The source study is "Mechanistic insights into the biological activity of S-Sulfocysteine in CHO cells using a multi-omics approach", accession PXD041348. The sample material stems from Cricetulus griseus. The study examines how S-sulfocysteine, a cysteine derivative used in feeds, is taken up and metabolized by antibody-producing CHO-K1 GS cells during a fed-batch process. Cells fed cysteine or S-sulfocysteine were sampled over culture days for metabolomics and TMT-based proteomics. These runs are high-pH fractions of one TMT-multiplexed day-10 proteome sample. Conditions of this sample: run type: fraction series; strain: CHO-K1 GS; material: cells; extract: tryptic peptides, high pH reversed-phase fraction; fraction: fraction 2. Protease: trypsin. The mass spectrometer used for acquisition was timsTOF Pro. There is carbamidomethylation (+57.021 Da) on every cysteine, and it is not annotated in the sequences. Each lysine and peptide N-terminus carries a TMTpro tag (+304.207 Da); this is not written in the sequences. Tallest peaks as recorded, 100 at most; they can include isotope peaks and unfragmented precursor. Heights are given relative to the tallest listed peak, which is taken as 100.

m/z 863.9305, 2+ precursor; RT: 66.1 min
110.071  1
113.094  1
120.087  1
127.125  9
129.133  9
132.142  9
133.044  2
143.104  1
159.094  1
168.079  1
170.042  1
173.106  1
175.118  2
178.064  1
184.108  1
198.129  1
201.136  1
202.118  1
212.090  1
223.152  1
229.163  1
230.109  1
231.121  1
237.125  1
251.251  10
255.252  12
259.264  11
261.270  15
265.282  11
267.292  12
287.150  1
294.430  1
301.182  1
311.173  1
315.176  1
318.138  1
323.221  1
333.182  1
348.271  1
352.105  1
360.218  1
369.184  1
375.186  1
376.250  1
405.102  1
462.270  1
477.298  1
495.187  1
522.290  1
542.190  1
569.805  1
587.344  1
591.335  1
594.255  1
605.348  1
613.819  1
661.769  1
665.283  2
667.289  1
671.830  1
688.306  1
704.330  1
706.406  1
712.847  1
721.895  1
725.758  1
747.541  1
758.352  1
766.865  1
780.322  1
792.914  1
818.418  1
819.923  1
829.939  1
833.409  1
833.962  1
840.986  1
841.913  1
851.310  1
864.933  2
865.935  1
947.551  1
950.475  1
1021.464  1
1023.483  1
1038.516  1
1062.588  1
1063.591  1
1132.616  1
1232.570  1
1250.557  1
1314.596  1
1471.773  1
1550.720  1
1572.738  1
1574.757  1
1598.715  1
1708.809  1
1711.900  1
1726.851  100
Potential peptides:
#1 ATQTQIDAVCCR | tentative
Peak identities: y1 (175.118), y3 (495.187), y4 (594.255), y5 (665.283), y6 (780.322), y8 (1021.464), y10 (1250.557), b1 (376.250), b2 (477.298), b3 (605.348), b4 (706.406), b6 (947.551), b7 (1062.588), y10-H2O (1232.570), b3-H2O (587.344), precursor (1726.851), imm(C(cam)) (133.044), tag reporter (127.125), tag reporter (129.133), tag reporter (132.142), b7 isotope (1063.591)